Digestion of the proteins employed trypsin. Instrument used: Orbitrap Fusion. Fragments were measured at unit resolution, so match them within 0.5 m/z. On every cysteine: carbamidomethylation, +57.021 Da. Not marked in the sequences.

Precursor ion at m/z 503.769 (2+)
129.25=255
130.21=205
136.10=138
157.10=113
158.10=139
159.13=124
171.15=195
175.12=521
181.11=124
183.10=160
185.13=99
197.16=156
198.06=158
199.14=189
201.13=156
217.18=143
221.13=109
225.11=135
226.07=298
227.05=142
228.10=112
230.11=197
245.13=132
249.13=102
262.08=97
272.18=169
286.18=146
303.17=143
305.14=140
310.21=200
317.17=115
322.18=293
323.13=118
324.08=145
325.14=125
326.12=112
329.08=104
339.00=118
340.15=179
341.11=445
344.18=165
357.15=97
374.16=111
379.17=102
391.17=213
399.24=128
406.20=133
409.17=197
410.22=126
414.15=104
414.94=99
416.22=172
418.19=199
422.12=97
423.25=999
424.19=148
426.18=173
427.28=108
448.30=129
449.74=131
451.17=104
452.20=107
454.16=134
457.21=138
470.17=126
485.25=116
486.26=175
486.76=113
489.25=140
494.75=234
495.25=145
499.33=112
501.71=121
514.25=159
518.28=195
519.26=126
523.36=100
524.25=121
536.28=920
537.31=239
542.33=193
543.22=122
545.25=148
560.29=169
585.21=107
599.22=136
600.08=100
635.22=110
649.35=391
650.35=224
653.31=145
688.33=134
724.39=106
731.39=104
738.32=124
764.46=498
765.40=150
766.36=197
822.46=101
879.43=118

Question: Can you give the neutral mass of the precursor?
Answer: Neutral mass: 1005.523 Da; formula: (m/z − 1.00728) × 2.

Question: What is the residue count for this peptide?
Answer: The peptide has 8 residues.

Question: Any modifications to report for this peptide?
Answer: No.

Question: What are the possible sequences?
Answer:
  QNDLLTFR (99%)

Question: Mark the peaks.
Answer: y3 = 423.25; y4 = 536.28; y1 = 175.12; y6 = 764.46; b3-NH3 = 341.11; y5 = 649.35; b2-NH3 = 226.07; y2 = 322.18; y4 iso1 = 537.31; prec-H2O^2+ = 494.75; b3-H2O = 340.15; y6 iso1 = 765.40; y3 iso1 = 424.19; y2-NH3 = 305.14; y1-NH3 = 158.10; b2-H2O = 225.11; b4-NH3 = 454.16; y3-NH3 = 406.20; y1-H2O = 157.10

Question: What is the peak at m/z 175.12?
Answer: m/z 175.12 is due to y1, that is, the last residue (R), charge 1+.

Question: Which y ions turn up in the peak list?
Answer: y1, y2, y3, y4, y5 and y6.